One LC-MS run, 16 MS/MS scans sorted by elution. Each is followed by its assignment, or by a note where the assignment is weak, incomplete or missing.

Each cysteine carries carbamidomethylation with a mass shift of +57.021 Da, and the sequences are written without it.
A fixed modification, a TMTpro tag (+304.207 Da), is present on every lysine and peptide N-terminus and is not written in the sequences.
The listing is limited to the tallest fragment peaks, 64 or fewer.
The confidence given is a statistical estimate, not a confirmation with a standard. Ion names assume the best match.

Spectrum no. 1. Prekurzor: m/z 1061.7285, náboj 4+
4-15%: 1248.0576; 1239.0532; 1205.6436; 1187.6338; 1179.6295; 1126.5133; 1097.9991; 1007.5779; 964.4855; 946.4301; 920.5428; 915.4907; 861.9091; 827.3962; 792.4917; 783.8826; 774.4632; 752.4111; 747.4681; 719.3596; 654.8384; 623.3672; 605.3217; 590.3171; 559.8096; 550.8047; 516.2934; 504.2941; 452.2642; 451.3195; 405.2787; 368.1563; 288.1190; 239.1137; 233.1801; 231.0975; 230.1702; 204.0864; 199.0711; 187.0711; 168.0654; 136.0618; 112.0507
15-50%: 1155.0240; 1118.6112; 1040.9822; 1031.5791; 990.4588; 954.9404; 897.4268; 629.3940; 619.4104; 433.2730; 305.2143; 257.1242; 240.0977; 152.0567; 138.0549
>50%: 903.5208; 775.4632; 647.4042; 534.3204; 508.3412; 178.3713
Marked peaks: 187.07 = internal EG, 231.10 = internal ET, 257.12 = internal QQ, 288.12 = internal TEG, 305.21 = intact tag, 405.28 = a1, 433.27 = b1, 451.32 = y1, 504.29 = y6++, 508.34 = y2, 534.32 = b2, 590.32 = y8++, 619.41 = a3, 623.37 = y3, 629.39 = b3-H2O, 647.40 = b3, 654.84 = y9++, 719.36 = y10++, 747.47 = a4, 752.41 = y4, 775.46 = b4, 783.88 = y11++, 827.40 = y12++, 861.91 = y13-H3PO4++, 897.43 = y14-H3PO4++, 903.52 = b5, 954.94 = y15-H3PO4++, 990.46 = y16-H3PO4++, 1007.58 = y6, 1031.58 = b6, 1040.98 = y17-H3PO4++, 1098.00 = y18-H3PO4++, 1118.61 = b7, 1126.51 = y19-H3PO4++, 1155.02 = y20-H3PO4++, 1179.63 = y8, 1187.63 = b8-H2O, 1205.64 = b8, 1248.06 = y22-H3PO4++
ID: QTIQQQSSSETEGEGGNTADAS[Phospho]SEEEGDRVEDGK
Match probability: 90%
Lower-ranked matches: QTIQQQSSSETEGEGGNTADASS[Phospho]EEEGDRVEDGK (5%)
The fragments leave the site open.

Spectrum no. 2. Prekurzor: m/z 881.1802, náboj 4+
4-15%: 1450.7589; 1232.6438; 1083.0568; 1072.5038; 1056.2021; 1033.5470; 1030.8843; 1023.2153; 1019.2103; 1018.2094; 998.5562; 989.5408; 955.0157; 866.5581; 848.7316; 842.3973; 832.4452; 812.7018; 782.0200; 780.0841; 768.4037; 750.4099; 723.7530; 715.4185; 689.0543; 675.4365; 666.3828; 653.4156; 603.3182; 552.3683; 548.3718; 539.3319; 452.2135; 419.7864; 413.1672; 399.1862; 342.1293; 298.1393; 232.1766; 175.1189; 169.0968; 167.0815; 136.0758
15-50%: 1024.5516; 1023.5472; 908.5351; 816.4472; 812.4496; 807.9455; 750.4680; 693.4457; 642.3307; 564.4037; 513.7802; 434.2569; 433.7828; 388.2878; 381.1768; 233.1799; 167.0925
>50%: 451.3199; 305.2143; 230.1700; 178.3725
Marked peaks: 305.21 = intact tag, 433.78 = b2++, 434.26 = b1, 451.32 = y1, 539.33 = b4++, 564.40 = y2, 675.44 = y3-H2O, 693.45 = y3, 866.56 = b2, 908.54 = y5
ID: EKPNSGGTKS[Phospho]DS[Phospho]AS[Phospho]DSQEIK
Match probability: 20%
Lower-ranked matches: EKPNS[Phospho]GGTKSDS[Phospho]AS[Phospho]DSQEIK (15%); EKPNSGGT[Phospho]KSDS[Phospho]AS[Phospho]DSQEIK (10%); EKPNS[Phospho]GGTKS[Phospho]DS[Phospho]ASDSQEIK (10%); something unlisted (45%)
The fragments leave the site open.

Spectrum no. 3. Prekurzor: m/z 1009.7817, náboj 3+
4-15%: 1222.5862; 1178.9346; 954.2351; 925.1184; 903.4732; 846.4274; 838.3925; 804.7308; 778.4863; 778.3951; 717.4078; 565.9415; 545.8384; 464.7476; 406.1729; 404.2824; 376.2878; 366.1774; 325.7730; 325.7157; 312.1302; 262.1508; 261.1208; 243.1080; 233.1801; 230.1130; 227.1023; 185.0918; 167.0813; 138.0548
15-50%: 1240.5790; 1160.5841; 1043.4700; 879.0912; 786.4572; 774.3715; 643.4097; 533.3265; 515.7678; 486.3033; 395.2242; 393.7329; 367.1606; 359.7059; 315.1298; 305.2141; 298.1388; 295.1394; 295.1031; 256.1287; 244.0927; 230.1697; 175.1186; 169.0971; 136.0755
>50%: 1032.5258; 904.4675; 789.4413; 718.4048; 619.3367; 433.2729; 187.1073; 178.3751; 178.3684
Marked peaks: 169.10 = y2-H2O, 187.11 = y2, 256.13 = y3-H3PO4, 298.14 = internal PAE, 305.21 = intact tag, 315.13 = internal ADQ, 433.27 = b1, 486.30 = b2-H2O, 619.34 = b3, 718.40 = b4, 789.44 = b5, 904.47 = b6, 1032.53 = b7, 1160.58 = b8
ID: QADVADQQTTELPAENGETENQS[Phospho]PA
Match probability: 80%
Lower-ranked matches: something unlisted (20%)

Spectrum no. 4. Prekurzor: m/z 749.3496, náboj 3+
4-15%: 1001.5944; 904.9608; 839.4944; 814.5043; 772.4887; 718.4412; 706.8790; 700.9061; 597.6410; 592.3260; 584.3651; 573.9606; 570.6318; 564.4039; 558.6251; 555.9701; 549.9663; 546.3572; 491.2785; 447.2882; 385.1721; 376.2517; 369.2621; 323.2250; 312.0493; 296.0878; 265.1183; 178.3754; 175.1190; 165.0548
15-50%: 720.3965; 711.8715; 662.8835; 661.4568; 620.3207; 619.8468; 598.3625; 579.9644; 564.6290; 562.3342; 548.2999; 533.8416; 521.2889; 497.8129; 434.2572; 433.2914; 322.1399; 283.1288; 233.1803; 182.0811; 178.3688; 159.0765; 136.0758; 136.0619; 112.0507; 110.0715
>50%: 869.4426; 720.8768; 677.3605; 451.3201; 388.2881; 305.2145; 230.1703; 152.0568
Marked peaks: 136.08 = imm. Y, 182.08 = y1, 265.12 = y2-H2O, 283.13 = y2, 305.21 = intact tag, 322.14 = y3-H2O, 369.26 = b1++, 433.29 = b2++, 497.81 = b3++, 562.33 = b4++, 619.85 = b5++, 677.36 = b6++, 711.87 = b7-H2O++, 720.88 = b7++, 869.44 = b10-H3PO4++, 904.96 = b11-H3PO4++
ID: KQEEDDSLS[Phospho]DAGTY
Match probability: 75%
Lower-ranked matches: KQEEDDS[Phospho]LSDAGTY (25%)
The fragments leave the site open.

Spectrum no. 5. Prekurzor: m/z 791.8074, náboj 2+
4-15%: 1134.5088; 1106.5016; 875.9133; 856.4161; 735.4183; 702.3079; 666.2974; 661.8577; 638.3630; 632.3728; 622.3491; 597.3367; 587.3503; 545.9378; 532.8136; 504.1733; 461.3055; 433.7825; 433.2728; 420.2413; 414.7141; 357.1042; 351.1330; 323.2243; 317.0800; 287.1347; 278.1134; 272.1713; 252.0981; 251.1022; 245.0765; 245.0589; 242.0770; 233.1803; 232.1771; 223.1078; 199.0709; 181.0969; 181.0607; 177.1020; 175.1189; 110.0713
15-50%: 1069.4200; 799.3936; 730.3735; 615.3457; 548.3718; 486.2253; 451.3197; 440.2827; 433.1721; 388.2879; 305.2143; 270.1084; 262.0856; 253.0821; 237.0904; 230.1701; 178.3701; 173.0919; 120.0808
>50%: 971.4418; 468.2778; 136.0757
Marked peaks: 120.08 = imm. F, 136.08 = imm. Y, 173.09 = y2-CH4SO, 237.09 = y2, 262.09 = internal NM[Oxidation], 278.11 = internal YN, 287.13 = y3-CH4SO, 305.21 = intact tag, 351.13 = y3, 440.28 = a1, 468.28 = b1, 587.35 = a2, 597.34 = b2-H2O, 615.35 = b2, 730.37 = b3, 799.39 = b4-H3PO4, 856.42 = b5-H3PO4, 971.44 = b6-H3PO4, 1069.42 = b6, 1134.51 = b7-H3PO4
ID: YFDS[Phospho]GDYNM[Oxidation]A
Match probability: 99%
Lower-ranked matches: none close

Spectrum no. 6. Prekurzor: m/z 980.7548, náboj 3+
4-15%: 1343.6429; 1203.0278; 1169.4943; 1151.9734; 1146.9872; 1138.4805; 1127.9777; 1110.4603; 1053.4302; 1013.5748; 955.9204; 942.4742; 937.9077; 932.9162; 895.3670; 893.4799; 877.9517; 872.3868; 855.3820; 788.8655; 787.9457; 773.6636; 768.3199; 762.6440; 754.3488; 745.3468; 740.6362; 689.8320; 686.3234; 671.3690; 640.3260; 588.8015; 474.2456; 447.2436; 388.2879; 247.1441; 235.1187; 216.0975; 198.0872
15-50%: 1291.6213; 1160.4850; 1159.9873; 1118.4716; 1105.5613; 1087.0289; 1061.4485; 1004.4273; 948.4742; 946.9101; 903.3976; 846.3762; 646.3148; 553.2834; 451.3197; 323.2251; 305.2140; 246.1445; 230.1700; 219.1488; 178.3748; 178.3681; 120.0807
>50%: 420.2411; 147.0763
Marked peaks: 120.08 = imm. F, 147.08 = y1, 198.09 = internal NT-H2O, 216.10 = internal NT, 219.15 = internal FV-CO, 246.14 = y2, 247.14 = internal FV, 305.21 = intact tag, 420.24 = b1, 447.24 = b5++, 474.25 = internal YGPR, 553.28 = b7++, 588.80 = b8++, 640.33 = b3, 646.31 = b9++, 689.83 = b10++, 745.35 = b11-H2O++, 754.35 = b11++, 788.87 = b12-H3PO4++, 846.38 = b13-H3PO4++, 893.48 = b5, 895.37 = b13++, 903.40 = b14-H3PO4++, 946.91 = b15-H3PO4++, 1004.43 = b16-H3PO4++, 1061.45 = b17-H3PO4++, 1105.56 = b7, 1118.47 = b18-H3PO4++, 1291.62 = b9
ID: DYGPRPDADSES[Phospho]DNSDNNTIFVQ
Match probability: 90%
Lower-ranked matches: DYGPRPDADS[Phospho]ESDNSDNNTIFVQ (5%)
The fragments leave the site open.

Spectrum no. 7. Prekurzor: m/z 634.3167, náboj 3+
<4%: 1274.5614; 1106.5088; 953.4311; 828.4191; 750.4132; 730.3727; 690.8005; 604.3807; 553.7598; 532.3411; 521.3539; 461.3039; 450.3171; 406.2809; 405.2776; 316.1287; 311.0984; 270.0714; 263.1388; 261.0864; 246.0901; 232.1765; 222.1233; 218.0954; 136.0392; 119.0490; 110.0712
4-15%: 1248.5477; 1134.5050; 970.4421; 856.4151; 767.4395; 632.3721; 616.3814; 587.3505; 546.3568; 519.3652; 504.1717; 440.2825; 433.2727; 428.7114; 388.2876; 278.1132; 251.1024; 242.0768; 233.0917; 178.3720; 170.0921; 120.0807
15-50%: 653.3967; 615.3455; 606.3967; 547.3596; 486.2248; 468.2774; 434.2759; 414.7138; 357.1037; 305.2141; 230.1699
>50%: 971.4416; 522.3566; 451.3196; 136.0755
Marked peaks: 120.08 = imm. F, 136.08 = imm. Y, 218.10 = internal NM-CO, 242.08 = internal DS[Dehydrated]G, 246.09 = internal NM, 278.11 = internal YN, 305.21 = intact tag, 357.10 = internal DS[Dehydrated]GD, 440.28 = a1, 451.32 = y1, 468.28 = b1, 522.36 = y2, 587.35 = a2, 615.35 = b2, 653.40 = y3, 730.37 = b3, 750.41 = y4-NH3, 767.44 = y4, 828.42 = a5, 856.42 = b5, 953.43 = b6-H2O, 971.44 = b6, 1106.51 = a7, 1134.51 = b7, 1248.55 = b8
ID: YFDS[Dehydrated]GDYNMAK
Match probability: 85%
Lower-ranked matches: something unlisted (15%)

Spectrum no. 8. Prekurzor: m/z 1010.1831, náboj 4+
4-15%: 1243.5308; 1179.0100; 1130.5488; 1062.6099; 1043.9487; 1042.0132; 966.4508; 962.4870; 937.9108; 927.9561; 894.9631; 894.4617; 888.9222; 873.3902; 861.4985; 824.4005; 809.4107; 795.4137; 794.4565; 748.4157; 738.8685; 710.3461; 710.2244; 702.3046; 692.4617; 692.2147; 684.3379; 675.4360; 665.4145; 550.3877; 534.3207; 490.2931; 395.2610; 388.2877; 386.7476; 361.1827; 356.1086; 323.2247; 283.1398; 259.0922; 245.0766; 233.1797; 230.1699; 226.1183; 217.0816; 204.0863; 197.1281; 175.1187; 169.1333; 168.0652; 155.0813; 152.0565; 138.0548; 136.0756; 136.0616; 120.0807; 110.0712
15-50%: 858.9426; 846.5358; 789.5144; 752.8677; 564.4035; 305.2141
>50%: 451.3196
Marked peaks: 155.08 = internal GP, 169.13 = internal PV-CO, 197.13 = internal PV, 217.08 = internal SE, 226.12 = internal PQ, 245.08 = internal ED, 259.09 = internal EE, 283.14 = internal GPQ, 305.21 = intact tag, 386.75 = y4-NH3++, 395.26 = y4++, 451.32 = y1, 490.29 = b2, 564.40 = y2, 675.44 = y3-NH3, 692.46 = y3, 710.35 = b10-H3PO4++, 789.51 = y4, 809.41 = y12++, 824.40 = b12-H3PO4++, 846.54 = y5, 873.39 = b12++, 888.92 = b13-H3PO4++, 937.91 = b13++, 966.45 = b6, 1043.95 = b15++, 1062.61 = y7
ID: GQMTEDIRS[Phospho]DVEEPDS[Phospho]S[Phospho]DDEPVSEGPQLK
Match probability: 75%
Lower-ranked matches: something unlisted (25%)

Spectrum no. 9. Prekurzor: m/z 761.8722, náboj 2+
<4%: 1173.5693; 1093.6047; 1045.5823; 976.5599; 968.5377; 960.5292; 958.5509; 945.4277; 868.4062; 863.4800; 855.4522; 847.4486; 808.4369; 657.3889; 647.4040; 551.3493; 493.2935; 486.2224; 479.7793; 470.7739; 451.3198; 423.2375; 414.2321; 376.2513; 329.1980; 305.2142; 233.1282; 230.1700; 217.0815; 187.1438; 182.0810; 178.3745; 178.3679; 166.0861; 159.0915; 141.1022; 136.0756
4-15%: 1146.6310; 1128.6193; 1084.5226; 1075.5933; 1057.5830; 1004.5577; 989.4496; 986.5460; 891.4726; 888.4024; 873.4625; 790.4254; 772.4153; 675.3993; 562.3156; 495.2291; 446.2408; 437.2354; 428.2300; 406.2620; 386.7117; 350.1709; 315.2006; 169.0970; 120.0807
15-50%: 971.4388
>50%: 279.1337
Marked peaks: 136.08 = imm. Y, 141.10 = internal AP-CO, 169.10 = internal AP, 182.08 = y1, 217.08 = internal DT, 279.13 = y2, 305.21 = intact tag, 350.17 = y3, 406.26 = b1, 493.29 = b2, 562.32 = b3-H3PO4, 675.40 = b4-H3PO4, 790.43 = b5-H3PO4, 888.40 = b5, 891.47 = b6-H3PO4, 971.44 = b6-H2O, 989.45 = b6, 1004.56 = b7-H3PO4, 1075.59 = b8-H3PO4, 1084.52 = b7-H2O, 1146.63 = b9-H3PO4, 1173.57 = b8
ID: TSS[Phospho]LDTLAAPY
Match probability: 95%
Lower-ranked matches: none close

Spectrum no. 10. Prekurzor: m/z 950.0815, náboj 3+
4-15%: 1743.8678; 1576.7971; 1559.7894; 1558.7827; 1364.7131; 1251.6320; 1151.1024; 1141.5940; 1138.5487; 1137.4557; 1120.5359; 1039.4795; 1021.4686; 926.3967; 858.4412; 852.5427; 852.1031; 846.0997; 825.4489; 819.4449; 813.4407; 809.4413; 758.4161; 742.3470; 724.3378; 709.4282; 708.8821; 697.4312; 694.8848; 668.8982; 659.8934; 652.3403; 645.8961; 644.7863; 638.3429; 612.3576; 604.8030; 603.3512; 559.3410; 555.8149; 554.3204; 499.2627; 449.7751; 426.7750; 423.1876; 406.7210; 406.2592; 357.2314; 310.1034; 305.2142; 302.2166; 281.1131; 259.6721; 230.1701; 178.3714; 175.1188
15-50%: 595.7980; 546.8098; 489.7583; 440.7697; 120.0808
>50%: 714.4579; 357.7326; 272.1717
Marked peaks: 175.12 = y1, 259.67 = b2++, 272.17 = y2, 305.21 = intact tag, 357.73 = b4-H3PO4++, 406.26 = b5-H3PO4++, 406.72 = b4++, 489.76 = b6-H3PO4++, 499.26 = y5-H3PO4, 595.80 = b8-H3PO4++, 644.79 = b8++, 652.34 = b9-H3PO4++, 708.88 = b10-H3PO4++, 714.46 = b4-H3PO4, 742.35 = y7-H3PO4, 758.42 = b11-H3PO4++, 1137.46 = y10-H3PO4
ID: GRLT[Phospho]PS[Phospho]PDIIVLS[Phospho]DNEASS[Phospho]PR
Match probability: 90%
Lower-ranked matches: GRLT[Phospho]PS[Phospho]PDIIVLS[Phospho]DNEAS[Phospho]SPR (5%)
The fragments leave the site open.

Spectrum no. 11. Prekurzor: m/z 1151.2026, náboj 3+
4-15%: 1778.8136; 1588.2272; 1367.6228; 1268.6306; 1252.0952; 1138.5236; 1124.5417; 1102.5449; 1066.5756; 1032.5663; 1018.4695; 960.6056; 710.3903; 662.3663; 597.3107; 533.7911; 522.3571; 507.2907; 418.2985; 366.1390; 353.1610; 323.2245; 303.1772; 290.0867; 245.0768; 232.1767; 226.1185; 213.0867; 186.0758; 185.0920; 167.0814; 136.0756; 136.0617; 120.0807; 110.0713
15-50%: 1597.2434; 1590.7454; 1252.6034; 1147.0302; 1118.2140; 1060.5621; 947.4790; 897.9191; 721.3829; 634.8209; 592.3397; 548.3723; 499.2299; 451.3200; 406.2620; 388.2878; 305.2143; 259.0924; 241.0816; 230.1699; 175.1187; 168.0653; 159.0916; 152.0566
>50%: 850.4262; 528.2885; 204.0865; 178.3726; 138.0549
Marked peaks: 159.09 = imm. W, 167.08 = internal PS-H2O, 175.12 = y1, 185.09 = internal PS, 226.12 = internal QP, 241.08 = internal EE-H2O, 245.08 = internal DE, 259.09 = internal EE, 303.18 = y3, 305.21 = intact tag, 406.26 = b1, 499.23 = internal PSWQ, 528.29 = y5, 533.79 = y10-H3PO4++, 592.34 = b2, 597.31 = y6-H3PO4, 634.82 = y12-H3PO4++, 710.39 = y7-H3PO4, 721.38 = b3, 850.43 = b4, 897.92 = y17-H3PO4++, 947.48 = b5, 1032.57 = a6, 1060.56 = b6, 1066.58 = y10-H3PO4, 1118.21 = prec-H3PO4+++, 1147.03 = y21-H3PO4++, 1252.10 = y23-H3PO4++, 1252.60 = y23-H3PO4++ M+1, 1268.63 = y12-H3PO4
ID: TWEEPIPSWQPENADSDEARLS[Phospho]PQAGR via the M+1 peak
Match probability: 99%
Lower-ranked matches: none close

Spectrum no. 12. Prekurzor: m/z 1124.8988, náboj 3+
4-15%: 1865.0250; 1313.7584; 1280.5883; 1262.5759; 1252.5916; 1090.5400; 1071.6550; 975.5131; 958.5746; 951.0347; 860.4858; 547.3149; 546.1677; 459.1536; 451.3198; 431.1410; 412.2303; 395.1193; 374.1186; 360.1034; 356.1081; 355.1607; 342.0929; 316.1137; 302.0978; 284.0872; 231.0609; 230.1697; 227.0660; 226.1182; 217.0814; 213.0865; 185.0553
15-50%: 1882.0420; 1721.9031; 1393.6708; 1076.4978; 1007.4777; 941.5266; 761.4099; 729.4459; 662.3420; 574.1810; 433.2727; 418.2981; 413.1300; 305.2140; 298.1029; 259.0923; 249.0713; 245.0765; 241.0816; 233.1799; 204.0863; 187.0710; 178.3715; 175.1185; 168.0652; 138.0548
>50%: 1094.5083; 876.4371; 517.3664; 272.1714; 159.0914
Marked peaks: 159.09 = imm. W, 175.12 = y1, 226.12 = internal PQ, 272.17 = y2, 305.21 = intact tag, 355.16 = internal PQE, 412.23 = y4-H3PO4, 433.27 = b1, 547.31 = b2, 662.34 = b3, 761.41 = b4, 876.44 = b5, 941.53 = y14-H3PO4++, 958.57 = y6-H3PO4, 1007.48 = b6, 1071.66 = y7-H3PO4, 1076.50 = b7-H2O, 1094.51 = b7, 1252.59 = a8, 1262.58 = b8-H2O, 1280.59 = b8, 1313.76 = y9-H3PO4, 1393.67 = b9, 1882.04 = y14-H3PO4
ID: QNDVDMSWIPQETLNQINKAS[Phospho]PR
Match probability: 99%
Lower-ranked matches: none close

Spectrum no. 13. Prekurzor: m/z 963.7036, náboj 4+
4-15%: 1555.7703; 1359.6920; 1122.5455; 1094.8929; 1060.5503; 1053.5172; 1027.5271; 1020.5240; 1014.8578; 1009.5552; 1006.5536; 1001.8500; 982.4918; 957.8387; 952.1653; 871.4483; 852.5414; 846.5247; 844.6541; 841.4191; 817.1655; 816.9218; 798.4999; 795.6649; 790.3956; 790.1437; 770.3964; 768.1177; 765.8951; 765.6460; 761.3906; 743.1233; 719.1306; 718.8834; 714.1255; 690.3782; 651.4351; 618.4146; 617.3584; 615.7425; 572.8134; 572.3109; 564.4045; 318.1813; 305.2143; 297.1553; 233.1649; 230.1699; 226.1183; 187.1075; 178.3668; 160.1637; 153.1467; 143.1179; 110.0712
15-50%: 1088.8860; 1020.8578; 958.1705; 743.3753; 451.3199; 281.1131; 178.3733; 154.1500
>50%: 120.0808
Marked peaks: 110.07 = imm. H, 120.08 = imm. F, 305.21 = intact tag, 451.32 = y1, 564.40 = y2, 572.31 = b7++, 572.81 = b7++ M+1, 618.41 = b3, 651.44 = y3, 770.40 = y11-H2O++, 798.50 = y4, 846.52 = b5, 1006.55 = b6, 1053.52 = y16-NH3++
ID: TLVLDCHY[Phospho]PEDEIGHEDEAESDIFSIK via the M+2 peak
Match probability: 75%
Lower-ranked matches: TLVLDCHYPEDEIGHEDEAES[Phospho]DIFSIK via the M+2 peak (15%)
The fragments leave the site open.

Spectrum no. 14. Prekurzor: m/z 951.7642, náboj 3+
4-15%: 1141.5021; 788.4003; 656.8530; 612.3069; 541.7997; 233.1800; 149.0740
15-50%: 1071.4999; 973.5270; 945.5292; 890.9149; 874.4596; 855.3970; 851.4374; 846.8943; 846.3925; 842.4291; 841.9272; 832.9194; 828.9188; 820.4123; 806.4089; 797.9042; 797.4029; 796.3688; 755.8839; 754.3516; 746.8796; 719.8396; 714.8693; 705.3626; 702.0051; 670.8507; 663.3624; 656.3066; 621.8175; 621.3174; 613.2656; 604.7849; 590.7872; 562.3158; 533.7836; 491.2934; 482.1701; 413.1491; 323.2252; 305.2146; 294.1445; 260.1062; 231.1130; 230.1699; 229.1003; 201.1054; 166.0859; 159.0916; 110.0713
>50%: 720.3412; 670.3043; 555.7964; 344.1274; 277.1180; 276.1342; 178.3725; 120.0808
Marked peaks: 110.07 = imm. H, 120.08 = imm. F, 166.09 = y1, 276.13 = y2-H2O, 277.12 = y2-NH3, 294.14 = y2, 305.21 = intact tag, 344.13 = internal PMD, 555.80 = b8-H3PO4++, 562.32 = b3-H2O, 604.78 = b8++, 621.32 = b9-H3PO4++, 621.82 = b9-H3PO4++ M+1, 663.36 = b4-H3PO4, 670.30 = b9++, 670.85 = b10-H3PO4++, 719.84 = b10++, 720.34 = b10++ M+1, 754.35 = b11-H2O++, 855.40 = b13-H2O++, 874.46 = b6-H3PO4, 890.91 = b14-H2O++, 973.53 = b7-H3PO4, 1071.50 = b7
ID: STST[Phospho]PNVHMVSTTAPMDSSLMQF
Match probability: 30%
Lower-ranked matches: STS[Phospho]TPNVHMVSTTAPMDSSLMQF (25%); S[Phospho]TSTPNVHMVSTTAPMDSSLMQF (20%); ST[Phospho]STPNVHMVSTTAPMDSSLMQF (10%)
The fragments leave the site open.

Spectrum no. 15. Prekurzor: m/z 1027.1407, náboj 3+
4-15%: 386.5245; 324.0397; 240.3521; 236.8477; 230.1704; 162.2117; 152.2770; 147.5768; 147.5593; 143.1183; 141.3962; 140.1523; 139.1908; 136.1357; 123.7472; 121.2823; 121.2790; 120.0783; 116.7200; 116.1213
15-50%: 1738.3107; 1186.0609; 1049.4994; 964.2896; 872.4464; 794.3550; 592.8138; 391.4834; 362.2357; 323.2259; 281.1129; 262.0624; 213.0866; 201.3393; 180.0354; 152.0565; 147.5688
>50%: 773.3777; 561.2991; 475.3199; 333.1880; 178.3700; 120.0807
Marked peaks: 120.08 = imm. F, 213.09 = internal PD, 333.19 = y3, 362.24 = b1, 475.32 = b2, 561.30 = y5, 773.38 = y7, 872.45 = y8
ID: GLPS[Phospho]NNSLDFLDEEYEVPDLDGTR
Match probability: 45%
Lower-ranked matches: GLPSNNS[Phospho]LDFLDEEYEVPDLDGTR (45%)
The fragments leave the site open.

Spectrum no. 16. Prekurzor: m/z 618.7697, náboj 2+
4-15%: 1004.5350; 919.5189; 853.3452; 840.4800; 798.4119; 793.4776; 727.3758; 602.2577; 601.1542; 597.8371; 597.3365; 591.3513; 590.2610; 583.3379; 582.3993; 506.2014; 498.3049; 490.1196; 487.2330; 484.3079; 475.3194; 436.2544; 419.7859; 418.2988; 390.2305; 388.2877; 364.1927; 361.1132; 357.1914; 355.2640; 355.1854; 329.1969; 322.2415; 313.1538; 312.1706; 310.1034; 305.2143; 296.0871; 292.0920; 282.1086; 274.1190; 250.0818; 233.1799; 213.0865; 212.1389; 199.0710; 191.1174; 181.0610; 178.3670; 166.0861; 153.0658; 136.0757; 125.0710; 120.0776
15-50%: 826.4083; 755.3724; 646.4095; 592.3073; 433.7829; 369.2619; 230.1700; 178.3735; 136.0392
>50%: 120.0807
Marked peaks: 120.08 = imm. F, 136.08 = imm. Y, 166.09 = y1, 305.21 = intact tag, 313.15 = y2, 436.25 = b1, 592.31 = b3-H3PO4, 755.37 = b4-H3PO4, 826.41 = b5-H3PO4, 853.35 = b4
ID: MS[Phospho]SYAFF
Match probability: 50%
Lower-ranked matches: MSS[Phospho]YAFF (50%)
The fragments leave the site open.

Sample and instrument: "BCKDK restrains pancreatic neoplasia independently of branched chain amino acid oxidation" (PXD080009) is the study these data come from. The sample was prepared from Mus musculus. Mouse pancreas tissue from a KRAS G12D PanIN model was analysed to study the role of BCKDK and BCKDH complex loss in pancreatic neoplasia. Phosphopeptides were enriched and quantified with TMT 16-plex labelling. Sample details: material: pancreas tissue; extract: phosphopeptide enrichment (Fe-NTA). enzyme=trypsin. MS instrument: Orbitrap Fusion Lumos | fragmentation: HCD.